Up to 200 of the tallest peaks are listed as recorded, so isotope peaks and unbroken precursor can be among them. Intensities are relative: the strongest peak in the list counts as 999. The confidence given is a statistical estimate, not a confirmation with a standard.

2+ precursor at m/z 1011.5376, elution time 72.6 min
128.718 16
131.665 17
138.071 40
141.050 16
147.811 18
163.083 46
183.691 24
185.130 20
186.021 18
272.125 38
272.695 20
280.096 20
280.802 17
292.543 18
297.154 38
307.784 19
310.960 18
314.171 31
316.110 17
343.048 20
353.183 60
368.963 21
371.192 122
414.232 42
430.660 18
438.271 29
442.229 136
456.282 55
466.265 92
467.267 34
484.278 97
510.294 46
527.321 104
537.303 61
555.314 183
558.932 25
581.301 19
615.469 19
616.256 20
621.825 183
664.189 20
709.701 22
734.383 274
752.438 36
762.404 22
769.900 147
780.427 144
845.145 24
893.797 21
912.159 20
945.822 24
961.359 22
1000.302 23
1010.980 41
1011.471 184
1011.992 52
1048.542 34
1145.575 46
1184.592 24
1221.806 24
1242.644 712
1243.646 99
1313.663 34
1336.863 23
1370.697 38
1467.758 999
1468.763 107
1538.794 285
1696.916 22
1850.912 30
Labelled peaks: 1048.542: y8, 1242.644: y10 +PP, 621.825: y10^2, 1370.697: y12 +GA, 1467.758: y13 +P, 734.383: y13^2, 1538.794: y14 +A, 769.900: y14^2, 314.171: b3 +EAL, 371.192: b4 +G, 484.278: b5 +I, 555.314: b6 +A, 780.427: b9 +PGA, 353.183: b4-H2O, 466.265: b5-H2O, 537.303: b6-H2O, 456.282: a5, 527.321: a6, 185.130: AL internal, 297.154: APGA internal, 467.267: b5-H2O M+1, 1243.646: y10 M+1, 1468.763: y13 M+1
Ranked matches:
1. EALGIAPGAPPPWLFAMQR [near certain, 99%]
PTMs: none; Elemental formula: C95H144N24O23S; Mass error: +2.5 ppm; Intensity explained: 73%; Bonds covered: 7 of 18; From protein: Pre-mRNA-splicing factor sap145 (sap145, Q9UUI3); Position in protein: 326-344; Protein's organism: Schizosaccharomyces pombe; Precursor neutral mass: 2021.061 Da

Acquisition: Sampled organism(s): Schizosaccharomyces pombe. Tandem affinity purification of Cwf28-TAP complexes; DTT reduction, iodoacetamide alkylation, overnight trypsin digestion, C18 microtip cleanup; nanoLC C18 60-min gradient on Orbitrap Elite, DDA Top15 HCD; technical duplicates; MaxQuant iBAQ. The sample: strain: h- cwf28-TAP::KanMX4; genotype: Cwf28 C-terminally TAP-tagged; material: tandem affinity purification eluate from cells; treatment: bait: Cwf28-TAP; medium: YE + 5S, 32 °C; extract: tandem affinity purification, tryptic digest. The protease used was trypsin. Mass spectrometer: LTQ Orbitrap Elite. Fragmentation method: HCD.